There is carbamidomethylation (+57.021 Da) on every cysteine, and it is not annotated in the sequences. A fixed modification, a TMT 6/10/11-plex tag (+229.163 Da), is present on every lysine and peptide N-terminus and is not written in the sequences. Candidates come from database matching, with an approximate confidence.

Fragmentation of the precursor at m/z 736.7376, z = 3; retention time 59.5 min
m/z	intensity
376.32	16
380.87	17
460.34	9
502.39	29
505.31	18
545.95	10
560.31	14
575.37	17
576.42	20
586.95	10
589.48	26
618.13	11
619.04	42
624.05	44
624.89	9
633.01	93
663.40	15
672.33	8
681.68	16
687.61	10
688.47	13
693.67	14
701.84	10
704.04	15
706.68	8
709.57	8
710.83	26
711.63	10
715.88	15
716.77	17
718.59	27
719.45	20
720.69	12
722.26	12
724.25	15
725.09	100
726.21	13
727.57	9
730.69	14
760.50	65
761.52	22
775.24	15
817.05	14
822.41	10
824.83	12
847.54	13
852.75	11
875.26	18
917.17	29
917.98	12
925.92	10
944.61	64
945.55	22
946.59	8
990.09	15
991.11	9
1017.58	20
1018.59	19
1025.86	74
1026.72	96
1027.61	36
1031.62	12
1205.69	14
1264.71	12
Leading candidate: TEKGESSSPSPSAEK (99%)
Precursor error: +0.9 ppm
Bond coverage: 11 of 14
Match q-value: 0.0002
Species: Homo sapiens
Observed mass: 2207.191 Da
Labelled peaks:
725.09 b10++
633.01 b8++
760.50 y5
944.61 y7
624.05 b8-H2O++
502.39 b5++
917.17 b14++
589.48 b7++
945.55 y7 isotope
761.52 y5 isotope
576.42 y3
505.31 y2
875.26 y13++
380.87 y5++
681.68 b9++
376.32 y1
663.40 y4
817.05 b12++
1205.69 y10
847.54 y6
1264.71 b8
1031.62 y8
852.75 b13++
545.95 b6++
460.34 b2

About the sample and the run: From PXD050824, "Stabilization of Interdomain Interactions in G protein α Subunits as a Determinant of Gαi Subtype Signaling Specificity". Organism(s): Homo sapiens. On-bead tryptic digestion of proximity-labeled proteins, TMT 11-plex labeling, high-pH reversed-phase fractionation into eight fractions; nanoLC C18 50 cm, Orbitrap Fusion with multinotch SPS-MS3 quantitation. The protein sample was treated with trypsin for digestion. How were the spectra acquired? On Orbitrap Fusion, using CID. The fragment scans are low resolution (about ±0.5 m/z).